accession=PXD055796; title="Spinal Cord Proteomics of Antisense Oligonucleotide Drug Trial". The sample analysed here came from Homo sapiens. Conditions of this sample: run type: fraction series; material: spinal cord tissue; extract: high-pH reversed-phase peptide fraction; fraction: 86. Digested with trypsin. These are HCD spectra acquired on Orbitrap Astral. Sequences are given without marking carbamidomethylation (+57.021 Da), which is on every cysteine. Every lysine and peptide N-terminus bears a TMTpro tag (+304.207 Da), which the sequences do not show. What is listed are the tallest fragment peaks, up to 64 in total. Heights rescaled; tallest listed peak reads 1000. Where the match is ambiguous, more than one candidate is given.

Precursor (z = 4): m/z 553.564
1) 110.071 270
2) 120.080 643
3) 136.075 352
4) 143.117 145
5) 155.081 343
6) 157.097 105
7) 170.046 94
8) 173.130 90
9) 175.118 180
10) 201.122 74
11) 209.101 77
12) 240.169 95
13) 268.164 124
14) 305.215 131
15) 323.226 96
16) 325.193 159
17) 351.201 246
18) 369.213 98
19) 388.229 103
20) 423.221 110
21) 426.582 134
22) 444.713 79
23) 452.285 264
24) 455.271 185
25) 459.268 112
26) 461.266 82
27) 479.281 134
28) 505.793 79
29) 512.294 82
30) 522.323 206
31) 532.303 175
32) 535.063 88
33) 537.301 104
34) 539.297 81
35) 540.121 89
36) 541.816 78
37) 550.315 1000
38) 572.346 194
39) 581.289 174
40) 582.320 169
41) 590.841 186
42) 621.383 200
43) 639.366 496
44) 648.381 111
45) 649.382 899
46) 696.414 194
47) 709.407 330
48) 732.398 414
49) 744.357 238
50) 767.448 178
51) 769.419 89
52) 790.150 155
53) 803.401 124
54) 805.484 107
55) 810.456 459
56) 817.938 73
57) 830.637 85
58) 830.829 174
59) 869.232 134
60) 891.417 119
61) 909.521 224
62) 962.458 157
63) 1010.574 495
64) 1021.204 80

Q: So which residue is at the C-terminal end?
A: Arginine (R)

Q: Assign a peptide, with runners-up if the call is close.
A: SSAVVGEPGITVTHLAVNR
ID confidence: 99%

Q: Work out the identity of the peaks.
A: 550.32: b3; 649.38: b4; 639.37: y12^2; 1010.57: y9; 810.46: y7; 732.40: y14^2; 155.08: int(PG); 709.41: y6; 110.07: immonium H; 909.52: y8; 522.32: a3; 621.38: a4; 572.35: y5; 590.84: y11^2; 455.27: y8^2; 175.12: y1; 532.30: b3-H2O; 582.32: y11-NH3^2; 426.58: y12^3; 479.28: b2; 305.22: intact tag; 268.16: int(PGI); 459.27: y4; 805.48: b6; 157.10: int(VG); 388.23: y3; 369.21: int(PGIT); 173.13: int(TV-CO); 461.27: b2-H2O; 505.79: y9^2; 201.12: int(TV)